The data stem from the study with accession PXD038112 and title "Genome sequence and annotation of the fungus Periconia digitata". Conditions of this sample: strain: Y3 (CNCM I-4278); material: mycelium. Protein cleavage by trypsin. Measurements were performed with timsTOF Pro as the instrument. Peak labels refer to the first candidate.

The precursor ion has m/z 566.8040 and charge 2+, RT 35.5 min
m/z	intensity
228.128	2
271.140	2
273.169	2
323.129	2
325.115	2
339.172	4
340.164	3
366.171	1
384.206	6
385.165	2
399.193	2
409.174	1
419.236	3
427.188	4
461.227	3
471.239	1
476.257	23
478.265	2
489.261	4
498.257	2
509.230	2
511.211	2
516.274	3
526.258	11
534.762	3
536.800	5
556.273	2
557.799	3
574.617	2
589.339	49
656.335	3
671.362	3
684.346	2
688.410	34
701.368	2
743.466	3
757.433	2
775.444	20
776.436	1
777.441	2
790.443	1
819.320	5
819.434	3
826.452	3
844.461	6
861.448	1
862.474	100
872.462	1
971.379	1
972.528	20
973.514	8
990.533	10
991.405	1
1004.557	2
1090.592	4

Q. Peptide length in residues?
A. Peptide length = 10 residues.

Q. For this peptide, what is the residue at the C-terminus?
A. R, arginine.

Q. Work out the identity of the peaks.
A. 271.140 (b2), 340.164 (b3-H2O), 419.236 (y3), 427.188 (b4-H2O), 476.257 (y4), 526.258 (b5-H2O), 557.799 (prec-H2O 2+), 589.339 (y5), 688.410 (y6), 757.433 (y7-H2O), 775.444 (y7), 844.461 (y8-H2O), 861.448 (b8), 862.474 (y8), 972.528 (y9-H2O), 973.514 (y9-NH3), 990.533 (y9)

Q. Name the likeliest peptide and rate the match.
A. (carb)-VQSSVLGFPR [very likely, 85%]

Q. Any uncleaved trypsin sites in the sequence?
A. No missed sites.

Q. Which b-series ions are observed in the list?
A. b2 and b8.

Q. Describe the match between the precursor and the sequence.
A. Referenced to the computed m/z of 566.8091, the error is -9.0 ppm.